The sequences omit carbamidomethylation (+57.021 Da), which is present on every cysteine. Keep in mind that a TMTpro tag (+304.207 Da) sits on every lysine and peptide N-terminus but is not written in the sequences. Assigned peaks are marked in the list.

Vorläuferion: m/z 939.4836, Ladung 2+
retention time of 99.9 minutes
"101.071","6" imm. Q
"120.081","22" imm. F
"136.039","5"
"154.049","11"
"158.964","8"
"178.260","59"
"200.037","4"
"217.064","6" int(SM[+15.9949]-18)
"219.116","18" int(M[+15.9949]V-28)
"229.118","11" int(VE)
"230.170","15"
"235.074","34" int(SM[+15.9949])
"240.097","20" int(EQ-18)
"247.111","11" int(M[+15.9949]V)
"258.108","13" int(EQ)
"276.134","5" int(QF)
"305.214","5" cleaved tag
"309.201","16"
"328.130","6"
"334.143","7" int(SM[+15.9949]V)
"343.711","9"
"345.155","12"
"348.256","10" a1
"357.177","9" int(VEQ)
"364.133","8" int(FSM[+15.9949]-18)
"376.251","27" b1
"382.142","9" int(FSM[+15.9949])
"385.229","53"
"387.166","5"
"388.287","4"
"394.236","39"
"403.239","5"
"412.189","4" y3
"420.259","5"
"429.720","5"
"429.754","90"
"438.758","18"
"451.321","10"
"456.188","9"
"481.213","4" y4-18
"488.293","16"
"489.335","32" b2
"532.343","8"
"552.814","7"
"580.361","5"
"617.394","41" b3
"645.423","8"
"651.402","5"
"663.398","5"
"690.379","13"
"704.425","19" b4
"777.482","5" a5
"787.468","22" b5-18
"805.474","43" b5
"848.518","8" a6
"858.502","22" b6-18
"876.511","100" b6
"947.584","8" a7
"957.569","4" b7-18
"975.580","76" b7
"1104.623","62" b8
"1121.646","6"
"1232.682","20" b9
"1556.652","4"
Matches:
* ALQSTAVEQFSM[+15.9949]VF, 99%
Modifications: oxidation on M12; Share of listed intensity explained: 60%; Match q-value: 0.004; Organism: Mus musculus; Neutral mass: 1876.953 Da; Cleavage: one end was not made by the enzyme; Stretches of unproven order: F10-S11, M12-F14

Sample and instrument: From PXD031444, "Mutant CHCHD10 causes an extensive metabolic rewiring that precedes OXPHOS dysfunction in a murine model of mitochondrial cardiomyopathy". The sample is from Mus musculus. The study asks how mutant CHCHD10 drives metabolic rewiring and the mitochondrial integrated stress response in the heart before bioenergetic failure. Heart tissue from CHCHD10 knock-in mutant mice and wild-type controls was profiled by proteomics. Sample conditions: material: heart. Proteolysis: trypsin. For these measurements the instrument was Orbitrap Fusion Lumos and fragmentation was done by HCD.